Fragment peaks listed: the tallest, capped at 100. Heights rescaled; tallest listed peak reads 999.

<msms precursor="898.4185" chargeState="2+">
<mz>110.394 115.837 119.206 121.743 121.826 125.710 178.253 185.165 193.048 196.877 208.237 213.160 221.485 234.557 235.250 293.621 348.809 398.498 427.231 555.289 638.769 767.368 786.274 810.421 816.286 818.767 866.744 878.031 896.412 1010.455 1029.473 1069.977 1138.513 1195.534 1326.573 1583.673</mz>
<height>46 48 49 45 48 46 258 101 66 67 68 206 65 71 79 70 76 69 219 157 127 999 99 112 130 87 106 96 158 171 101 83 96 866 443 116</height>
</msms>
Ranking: {"LVAGEMGQNEPDQGGQR[Label:13C(6)15N(4)]": "99%"}
Modifications: a heavy SILAC label on R17; Explained intensity: 64%; Source protein: 3-hydroxyacyl-CoA dehydrogenase type-2 (HSD17B10, Q99714); Position in protein: 131-147; Taxon: Homo sapiens; Neutral mass: 1794.822 Da
Fragment annotation: a(2) (185.165) | b(2) (213.160) | y(4) (427.231) | y(5) (555.289) | y(7) (767.368) | y(8) (896.412) | y(9) (1010.455) | b(10) (1029.473) | y(10) (1138.513) | y(11) (1195.534) | y(12) (1326.573) | y(15) (1583.673)

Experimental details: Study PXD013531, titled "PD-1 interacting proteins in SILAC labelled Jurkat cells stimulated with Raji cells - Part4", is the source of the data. The specimen is from Homo sapiens. Sample conditions: strain: Jurkat T cells with heavy-labelled Raji B cells; material: PD-1-OST affinity-purified complexes from cell lysate; extract: Strep-Tactin affinity purification. The protease used was trypsin. Instrument used: Orbitrap Fusion Lumos. These are deconvoluted peaks, so an ion of higher charge, the precursor included, can appear at its 1+ m/z.